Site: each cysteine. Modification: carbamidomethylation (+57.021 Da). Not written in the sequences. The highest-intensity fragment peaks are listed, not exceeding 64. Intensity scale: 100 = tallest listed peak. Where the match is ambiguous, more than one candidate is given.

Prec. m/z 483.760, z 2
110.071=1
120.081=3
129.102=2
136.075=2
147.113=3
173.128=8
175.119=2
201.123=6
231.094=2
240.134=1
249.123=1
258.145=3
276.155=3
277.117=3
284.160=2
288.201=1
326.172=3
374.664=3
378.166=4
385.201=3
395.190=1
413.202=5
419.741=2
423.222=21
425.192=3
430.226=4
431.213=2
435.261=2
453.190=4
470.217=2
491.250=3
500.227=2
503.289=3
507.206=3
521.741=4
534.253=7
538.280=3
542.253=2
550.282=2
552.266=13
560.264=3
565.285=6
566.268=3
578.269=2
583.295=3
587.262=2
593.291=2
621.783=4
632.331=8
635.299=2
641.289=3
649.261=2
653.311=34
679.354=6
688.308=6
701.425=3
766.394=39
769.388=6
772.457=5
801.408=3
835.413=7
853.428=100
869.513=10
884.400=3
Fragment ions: 147.113 (y1) | 276.155 (y2) | 423.222 (y3) | 552.266 (y4) | 653.311 (y5) | 766.394 (y6) | 853.428 (y7) | 201.123 (b2) | 129.102 (y1-H2O) | 258.145 (y2-H2O) | 534.253 (y4-H2O) | 635.299 (y5-H2O) | 835.413 (y7-H2O) | 173.128 (a2) | 249.123 (int EF-CO) | 277.117 (int EF) | 378.166 (int TEF) | 431.213 (int SLTE) | 491.250 (int LTEF) | 507.206 (int TEFE) | 120.081 (imm F)
ID: ISLTEFEK
Probability correct: 0.99
Modified residues: none | Calculated mass: 965.5070 Da | Matched intensity: 66% | Protein match: Cytosol aminopeptidase domain-containing protein (PPAR00522_LOCUS12525, A0A7S0V3D5) | Position in protein: 119-126 | Precursor neutral mass: 965.505 Da | Order not fixed by the main ion series: none
Likely also present: QFGHIILTTSQGIMDHEEARK (5+, m/z 483.05): 470.217 (b4) | 503.289 (y4) | 583.295 (b5) | 632.331 (y5) | 769.388 (y6)

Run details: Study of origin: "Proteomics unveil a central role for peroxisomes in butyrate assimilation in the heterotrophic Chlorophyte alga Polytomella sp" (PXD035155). Taxon: Polytomella sp. SAG 198.80. Sample conditions: strain: SAG 198.80; material: cells; medium: HBP medium with butyrate (1 gC/L); time: exponential growth phase. Enzyme used for proteolysis: trypsin. The spectra were recorded on Q Exactive HF.